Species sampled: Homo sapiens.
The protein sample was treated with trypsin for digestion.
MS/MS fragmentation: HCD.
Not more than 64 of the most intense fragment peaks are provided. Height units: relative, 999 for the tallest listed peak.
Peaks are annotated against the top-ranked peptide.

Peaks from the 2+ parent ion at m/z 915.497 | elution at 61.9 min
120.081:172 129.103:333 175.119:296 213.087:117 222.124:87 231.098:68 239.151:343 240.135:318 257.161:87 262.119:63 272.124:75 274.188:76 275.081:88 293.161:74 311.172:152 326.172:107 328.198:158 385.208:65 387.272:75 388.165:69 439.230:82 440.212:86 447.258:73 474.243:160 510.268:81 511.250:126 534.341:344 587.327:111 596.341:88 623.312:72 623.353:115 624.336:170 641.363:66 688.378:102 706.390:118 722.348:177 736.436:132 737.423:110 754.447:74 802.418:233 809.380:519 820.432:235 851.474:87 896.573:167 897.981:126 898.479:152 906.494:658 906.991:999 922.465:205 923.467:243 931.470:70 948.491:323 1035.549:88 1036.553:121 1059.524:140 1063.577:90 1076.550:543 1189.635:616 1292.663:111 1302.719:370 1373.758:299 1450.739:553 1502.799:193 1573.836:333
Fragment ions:
y1 +R 175.119
y2 +V 274.188
y3 +L 387.272
y4 +F 534.341
y6 +GD 706.390
y7 +N 820.432
y8 +Q 948.491
y9 +Q 1076.550
y10 +L 1189.635
y11 +L 1302.719
y12 +A 1373.758
y13 +E 1502.799
y14 +A 1573.836
y15^2 +K 851.474
b2 +QK 257.161
b3 +A 328.198
b6 +EAL 641.363
b7 +L 754.447
y6-18 688.378
y7-18 802.418
y8-17 931.470
y9-17 1059.524
b2-18 239.151
b2-17 240.135
b3-17 311.172
b4-18 439.230
b4-17 440.212
b5-18 510.268
b5-17 511.250
b6-18 623.353
b6-17 624.336
b7-18 736.436
b7-17 737.423
prec-18^2 906.494
prec-17^2 906.991
int. AEA 272.124
int. AEAL 385.208
immonium F 120.081
Match: QKAEALLQQNGDFLVR - 0.99
Formula: C80H132N24O25; Theoretical neutral mass: 1828.9795 Da; Bond coverage: 14 of 15; Protein's organism: Homo sapiens; Precursor neutral mass: 1828.979 Da